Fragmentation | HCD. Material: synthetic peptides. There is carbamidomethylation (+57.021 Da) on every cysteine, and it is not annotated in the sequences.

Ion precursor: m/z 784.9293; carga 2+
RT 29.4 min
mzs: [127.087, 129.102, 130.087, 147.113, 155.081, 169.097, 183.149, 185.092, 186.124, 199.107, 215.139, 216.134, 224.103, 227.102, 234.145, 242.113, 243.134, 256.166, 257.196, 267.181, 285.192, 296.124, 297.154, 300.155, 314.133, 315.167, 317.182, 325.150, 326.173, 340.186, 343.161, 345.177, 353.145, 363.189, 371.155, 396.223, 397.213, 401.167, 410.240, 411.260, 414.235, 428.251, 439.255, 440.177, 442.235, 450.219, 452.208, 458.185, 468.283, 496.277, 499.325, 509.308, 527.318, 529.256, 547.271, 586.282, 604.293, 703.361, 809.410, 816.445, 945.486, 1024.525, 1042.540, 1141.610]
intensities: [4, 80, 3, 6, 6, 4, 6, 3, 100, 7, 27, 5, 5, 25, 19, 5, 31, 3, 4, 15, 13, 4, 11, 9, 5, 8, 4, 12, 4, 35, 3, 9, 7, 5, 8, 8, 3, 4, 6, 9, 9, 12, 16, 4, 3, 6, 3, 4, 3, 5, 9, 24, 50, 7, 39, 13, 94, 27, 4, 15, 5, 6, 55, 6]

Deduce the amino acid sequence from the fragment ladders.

The 2+ precursor ion, m/z 784.9293, has neutral mass 1567.844 Da.

The y ions, taken from the C-terminus, build up from water plus a proton (19.018):
y1 147.113: +128.095 = K
y2 234.145: +87.032 = S
y3 363.189: +129.044 = E
y4 450.219: +87.030 = S
y5 547.271: +97.052 = P
y6 604.293: +57.022 = G
y7 703.361: +99.068 = V
y8 816.445: +113.084 = L/I
y9 945.486: +129.041 = E
y10 1042.540: +97.054 = P
y11 1141.610: +99.070 = V
From the last y ion to the intact peptide (MH+): 427.24 = a gap, left open

For the b series, read from the N-terminus and start from a proton (1.007):
b2 243.134: +242.127 = a gap consistent with E + L/I, or K + N
b3 300.155: +57.021 = G
b4 428.251: +128.096 = K
b5 527.318: +99.067 = V

Together the steps give (242.127 Da)GKVPELVGPSESK, with each open stretch written as its mass. L stands for leucine or isoleucine, which have the same mass.

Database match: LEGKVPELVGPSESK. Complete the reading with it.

LE weighs 242.127, for the gap of 242.127.
Its calculated mass is 1567.846 Da, and the precursor gives 1567.844.

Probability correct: 99%
Annotated peaks:
127.087,int GP-CO
129.102,y1-H2O
130.087,y1-NH3
147.113,y1
155.081,int GP
185.092,int PS
186.124,int GK
199.107,int PE-CO
215.139,a2
216.134,y2-H2O
224.103,int GPS-H2O
227.102,int PE
234.145,y2
242.113,int GPS
243.134,b2
285.192,int GKV
296.124,int PSE-H2O
297.154,int EGK-H2O
300.155,b3
314.133,int PSE
315.167,int EGK
326.173,int VPE
340.186,int PEL
345.177,y3-H2O
363.189,y3
371.155,int GPSE
401.167,int PSES
410.240,b4-H2O
414.235,int EGKV
428.251,b4
439.255,int VPEL
450.219,y4
496.277,int PELVG
499.325,a5
509.308,b5-H2O
527.318,b5
529.256,y5-H2O
547.271,y5
586.282,y6-H2O
604.293,y6
703.361,y7
816.445,y8
945.486,y9
1024.525,y10-H2O
1042.540,y10
1141.610,y11